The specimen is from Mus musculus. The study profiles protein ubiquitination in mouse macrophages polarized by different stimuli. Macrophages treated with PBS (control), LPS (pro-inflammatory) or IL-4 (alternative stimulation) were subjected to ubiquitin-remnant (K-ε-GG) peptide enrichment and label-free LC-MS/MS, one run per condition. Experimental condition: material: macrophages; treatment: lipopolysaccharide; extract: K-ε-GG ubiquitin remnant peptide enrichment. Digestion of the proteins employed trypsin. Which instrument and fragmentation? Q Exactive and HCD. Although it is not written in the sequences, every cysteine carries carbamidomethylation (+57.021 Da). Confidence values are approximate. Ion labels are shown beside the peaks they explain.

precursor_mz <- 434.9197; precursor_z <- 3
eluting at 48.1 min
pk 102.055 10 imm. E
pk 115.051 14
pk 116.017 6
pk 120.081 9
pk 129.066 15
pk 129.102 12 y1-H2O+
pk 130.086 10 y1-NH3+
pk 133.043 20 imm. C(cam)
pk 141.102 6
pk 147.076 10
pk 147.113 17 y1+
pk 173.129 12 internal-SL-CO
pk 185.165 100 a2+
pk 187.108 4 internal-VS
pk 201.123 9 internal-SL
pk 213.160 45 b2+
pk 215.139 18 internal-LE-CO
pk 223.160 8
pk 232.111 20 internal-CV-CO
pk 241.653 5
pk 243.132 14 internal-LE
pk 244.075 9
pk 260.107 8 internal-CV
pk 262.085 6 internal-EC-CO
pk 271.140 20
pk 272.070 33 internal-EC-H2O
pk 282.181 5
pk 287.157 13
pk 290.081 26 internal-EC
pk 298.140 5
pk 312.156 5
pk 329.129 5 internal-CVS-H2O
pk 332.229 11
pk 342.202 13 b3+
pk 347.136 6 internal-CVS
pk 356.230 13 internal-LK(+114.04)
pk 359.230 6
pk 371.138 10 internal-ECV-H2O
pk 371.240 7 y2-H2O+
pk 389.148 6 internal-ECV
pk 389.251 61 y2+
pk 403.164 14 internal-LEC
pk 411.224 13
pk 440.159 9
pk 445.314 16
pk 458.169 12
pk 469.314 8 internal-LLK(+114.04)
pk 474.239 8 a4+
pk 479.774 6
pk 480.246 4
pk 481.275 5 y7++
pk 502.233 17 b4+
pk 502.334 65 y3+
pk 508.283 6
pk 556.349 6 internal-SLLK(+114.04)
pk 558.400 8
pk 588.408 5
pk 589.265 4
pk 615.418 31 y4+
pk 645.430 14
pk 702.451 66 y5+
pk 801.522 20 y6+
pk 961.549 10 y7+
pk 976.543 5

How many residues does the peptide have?
The peptide has 10 residues.

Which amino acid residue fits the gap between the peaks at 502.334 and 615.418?
The difference is 113.084, which corresponds to leucine or isoleucine (L/I), residue mass 113.084.

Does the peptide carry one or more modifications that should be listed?
Yes. To be listed: a diglycine remnant of ubiquitin on K9.

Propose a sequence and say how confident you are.
VLECVSLLK(+114.04)K
Confidence in the match: very high

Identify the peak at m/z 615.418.
Ion y4+ is the peak at m/z 615.418: the last 4 residues (LLKK), charge 1+.

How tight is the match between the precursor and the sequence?
Calculated m/z: 434.9198; error: -0.3 ppm.